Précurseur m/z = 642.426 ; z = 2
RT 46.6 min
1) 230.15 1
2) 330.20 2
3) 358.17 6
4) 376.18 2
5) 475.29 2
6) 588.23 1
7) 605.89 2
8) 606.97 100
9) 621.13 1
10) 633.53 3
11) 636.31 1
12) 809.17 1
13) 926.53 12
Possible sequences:
1) (+229.16)-QPQLIVK(+229.16) [98%]
Mods: a TMT 6/10/11-plex tag on the N-terminus and a TMT 6/10/11-plex tag on K7
Calculated monoisotopic mass: 1282.8379 Da
Neutral mass: 1282.837 Da
Stretches of unproven order: P2-I5
Fragment annotation: 376.18 y1, 475.29 y2, 926.53 y6, 330.20 a1, 633.53 precursor-H2O^2

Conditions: Sample species: Mus musculus. Protein cleavage by trypsin. MS/MS fragmentation: CID. The fragment scans are low resolution (about ±0.5 m/z).